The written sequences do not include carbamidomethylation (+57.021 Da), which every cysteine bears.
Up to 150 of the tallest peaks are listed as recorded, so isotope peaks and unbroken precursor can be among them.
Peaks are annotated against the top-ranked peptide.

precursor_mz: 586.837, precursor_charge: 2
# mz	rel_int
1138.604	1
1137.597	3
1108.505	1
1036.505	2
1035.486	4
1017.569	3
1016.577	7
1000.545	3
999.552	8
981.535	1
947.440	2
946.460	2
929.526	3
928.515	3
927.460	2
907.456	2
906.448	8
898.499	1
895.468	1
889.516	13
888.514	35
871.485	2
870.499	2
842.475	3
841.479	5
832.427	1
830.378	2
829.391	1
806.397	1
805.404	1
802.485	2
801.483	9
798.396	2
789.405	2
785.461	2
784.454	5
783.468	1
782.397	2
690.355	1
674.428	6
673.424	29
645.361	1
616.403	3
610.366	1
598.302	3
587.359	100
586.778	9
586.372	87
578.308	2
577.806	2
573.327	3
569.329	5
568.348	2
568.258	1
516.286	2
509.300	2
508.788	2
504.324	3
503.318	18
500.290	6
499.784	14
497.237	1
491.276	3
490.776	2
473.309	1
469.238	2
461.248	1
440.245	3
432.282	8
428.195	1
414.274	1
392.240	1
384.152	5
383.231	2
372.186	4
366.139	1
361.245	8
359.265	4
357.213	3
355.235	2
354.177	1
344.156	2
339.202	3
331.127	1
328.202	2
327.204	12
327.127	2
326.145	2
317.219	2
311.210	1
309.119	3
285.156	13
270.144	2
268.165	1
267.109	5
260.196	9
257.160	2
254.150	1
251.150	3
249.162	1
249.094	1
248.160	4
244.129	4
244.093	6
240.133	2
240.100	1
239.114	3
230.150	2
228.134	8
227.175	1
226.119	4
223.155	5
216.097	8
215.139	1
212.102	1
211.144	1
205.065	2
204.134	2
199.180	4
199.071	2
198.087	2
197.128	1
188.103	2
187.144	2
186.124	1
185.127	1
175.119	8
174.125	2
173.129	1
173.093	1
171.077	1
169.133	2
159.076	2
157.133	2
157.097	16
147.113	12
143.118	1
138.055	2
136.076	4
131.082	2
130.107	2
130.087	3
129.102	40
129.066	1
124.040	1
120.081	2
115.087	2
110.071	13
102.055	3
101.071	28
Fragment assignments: 147.11: y1 +K | 260.20: y2 +I | 361.25: y3 +T | 432.28: y4 +A | 503.32: y5 +A | 616.40: y6 +I | 673.42: y7 +G | 801.48: y8 +Q | 888.51: y9 +S | 1016.58: y10 +Q | 508.79: y10(2+) | 157.10: b2 +GV | 285.16: b3 +Q | 372.19: b4 +S | 130.09: y1-NH3 | 414.27: y4-H2O | 783.47: y8-H2O | 784.45: y8-NH3 | 392.24: y8-H2O(2+) | 870.50: y9-H2O | 871.49: y9-NH3 | 999.55: y10-NH3 | 499.78: y10-H2O(2+) | 354.18: b4-H2O | 895.47: b10-H2O | 129.10: a2 | 257.16: a3 | 157.13: IA-CO internal | 173.09: AT internal | 185.13: IA internal | 187.14: TI-CO internal | 188.10: QS-CO internal | 197.13: TI-H2O internal | 198.09: QS-H2O internal | 215.14: TI internal | 216.10: QS internal | 226.12: AAT-H2O internal | 228.13: VQ internal | 244.13: AAT internal | 326.15: QSQ-H2O internal | 344.16: QSQ internal | 357.21: IAAT internal | 101.07: imm Q | 130.11: a2 13C | 500.29: y10-H2O(2+) 13C | 504.32: y5 13C | 674.43: y7 13C | 785.46: y8-NH3 13C | 802.49: y8 13C | 889.52: y9 13C
Likeliest peptide: GVQSQGIAATIK
Certainty: 99%
Modified residues: none; Precursor neutral mass: 1171.659 Da; Stretches of unproven order: G1-V2
Probably co-isolated: HIISATPIETVHGGATR (3+, m/z 587.32): 175.12: y1 | 251.15: b2 | 461.25: y5 | 598.30: y6 | 927.46: y9 | 1137.60: y11

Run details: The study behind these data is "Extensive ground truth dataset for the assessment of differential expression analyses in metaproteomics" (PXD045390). Protease used: trypsin. Instrument and fragmentation method: Orbitrap Exploris 480, HCD.